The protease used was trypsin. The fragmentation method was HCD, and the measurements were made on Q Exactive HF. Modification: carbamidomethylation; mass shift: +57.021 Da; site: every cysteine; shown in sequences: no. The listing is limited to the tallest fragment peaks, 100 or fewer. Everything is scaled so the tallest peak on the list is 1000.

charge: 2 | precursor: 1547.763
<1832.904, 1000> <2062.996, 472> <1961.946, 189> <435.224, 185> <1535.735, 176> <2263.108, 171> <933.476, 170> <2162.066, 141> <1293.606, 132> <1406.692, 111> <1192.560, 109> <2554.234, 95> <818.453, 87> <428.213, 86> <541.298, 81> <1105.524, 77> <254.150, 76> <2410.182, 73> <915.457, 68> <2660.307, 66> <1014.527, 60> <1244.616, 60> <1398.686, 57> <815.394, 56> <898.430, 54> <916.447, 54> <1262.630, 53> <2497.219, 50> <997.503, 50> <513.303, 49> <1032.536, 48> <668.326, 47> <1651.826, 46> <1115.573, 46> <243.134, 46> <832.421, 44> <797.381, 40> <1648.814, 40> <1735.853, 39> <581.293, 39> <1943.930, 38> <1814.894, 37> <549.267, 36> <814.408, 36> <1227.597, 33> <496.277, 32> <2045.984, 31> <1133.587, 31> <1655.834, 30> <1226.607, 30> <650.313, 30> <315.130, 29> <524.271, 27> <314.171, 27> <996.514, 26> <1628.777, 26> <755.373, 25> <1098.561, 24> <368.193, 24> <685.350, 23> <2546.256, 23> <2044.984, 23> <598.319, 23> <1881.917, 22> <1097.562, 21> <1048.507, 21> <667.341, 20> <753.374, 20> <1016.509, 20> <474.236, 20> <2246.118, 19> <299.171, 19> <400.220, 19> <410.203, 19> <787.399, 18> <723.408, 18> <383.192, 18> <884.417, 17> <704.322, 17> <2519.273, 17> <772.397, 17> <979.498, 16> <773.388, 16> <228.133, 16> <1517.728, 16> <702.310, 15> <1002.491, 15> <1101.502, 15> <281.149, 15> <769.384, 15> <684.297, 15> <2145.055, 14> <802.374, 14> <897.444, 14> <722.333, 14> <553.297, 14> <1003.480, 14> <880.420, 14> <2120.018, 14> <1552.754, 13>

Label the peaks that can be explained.
281.149 = y2 +VY, 435.224 = y4 +PG, 549.267 = y5 +N, 818.453 = y7 +RI, 1048.507 = y9 +DD, 1105.524 = y10 +G, 1192.560 = y11 +S, 1293.606 = y12 +T, 1406.692 = y13 +L, 1535.735 = y14 +E, 1648.814 = y15 +I, 1735.853 = y16 +S, 1832.904 = y17 +P, 1961.946 = y18 +E, 2062.996 = y19 +T, 2263.108 = y21 +TV, 2410.182 = y22 +F, 2497.219 = y23 +S, 2554.234 = y24 +G, 243.134 = b2 +LE, 314.171 = b3 +A, 428.213 = b4 +N, 541.298 = b5 +L, 598.319 = b6 +G, 685.350 = b7 +S, 832.421 = b8 +F, 933.476 = b9 +T, 1032.536 = b10 +V, 1133.587 = b11 +T, 1262.630 = b12 +E, 2162.066 = b21, 2546.256 = b24 +DRI, 2660.307 = b25 +N, 1517.728 = y14-H2O, 1814.894 = y17-H2O, 1943.930 = y18-H2O, 2044.984 = y19-H2O, 2045.984 = y19-NH3, 410.203 = b4-H2O, 524.271 = b5-NH3, 581.293 = b6-NH3, 667.341 = b7-H2O, 668.326 = b7-NH3, 814.408 = b8-H2O, 815.394 = b8-NH3, 915.457 = b9-H2O, 916.447 = b9-NH3, 1014.527 = b10-H2O, 1115.573 = b11-H2O, 1244.616 = b12-H2O, 1398.686 = b27-H2O++, 400.220 = a4, 513.303 = a5, 228.133 = int NL, 254.150 = int PGV, 299.171 = int ANL, 315.130 = int EAN, 368.193 = int NPGV

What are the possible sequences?
1. LEANLGSFTVTEPSIELTSGDDRINPGVY, probability 99%

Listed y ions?
y2, y4, y5, y7, y9, y10, y11, y12, y13, y14, y15, y16, y17, y18, y19, y21, y22, y23 and y24.

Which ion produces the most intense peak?
m/z 1832.904 is y17: the last 17 residues (PSIELTSGDDRINPGVY), charge 1+.

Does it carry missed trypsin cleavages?
1 skipped, after R23.